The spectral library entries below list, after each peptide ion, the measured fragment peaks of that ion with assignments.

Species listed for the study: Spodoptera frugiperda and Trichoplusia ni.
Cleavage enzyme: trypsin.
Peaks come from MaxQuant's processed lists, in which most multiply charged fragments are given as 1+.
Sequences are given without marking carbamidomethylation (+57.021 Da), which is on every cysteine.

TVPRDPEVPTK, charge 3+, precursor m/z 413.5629
110.072 34
120.081 5
128.107 10
129.102 34 y_1-H2O
130.086 19 y_1-NH3
136.076 5
143.118 4
147.113 23 y_1
155.118 4
157.134 4
171.113 9 PT-CO internal
173.129 100 a_2
174.055 6
175.119 13
183.056 4
183.113 4 b_2-H2O
199.108 8 PT internal
200.139 5
201.123 14 b_2
235.119 4
248.160 9 y_2
251.150 6
254.162 6 PR internal
258.144 5
290.145 5
327.203 5 y_3-H2O
333.188 7
345.213 26 y_3
369.187 13 PRD internal
369.227 8
444.284 4 y_4
470.335 4
545.268 21
565.347 6
567.287 8
595.283 43 PRDPE internal
642.320 24
666.357 15 b_6
694.351 33 PRDPEV internal
1038.559 21 y_9
Chance of being right: 99%

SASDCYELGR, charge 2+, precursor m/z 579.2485
110.072 9
129.066 35
129.102 26
130.086 16
131.082 100 a_2
133.043 21 immonium C(cam)
136.076 37 immonium Y
147.113 25
157.061 12
158.092 8 y_1-NH3
159.076 55 b_2
174.055 8
175.119 21 y_1
185.056 11 SD-H2O internal
198.087 21
203.066 10 SD internal
217.082 15
217.133 13
232.140 25 y_2
245.077 16
245.129 8
258.145 15
273.123 11
276.155 11
314.098 12
345.224 31 y_3
363.096 8 SDC internal
402.166 8
474.267 32 y_4
477.198 25
494.225 22
607.306 26
637.330 47 y_5
736.351 13
751.347 17
797.360 60 y_6
851.377 10
912.387 25 y_7
921.402 11
999.419 48 y_8
Chance of being right: 99%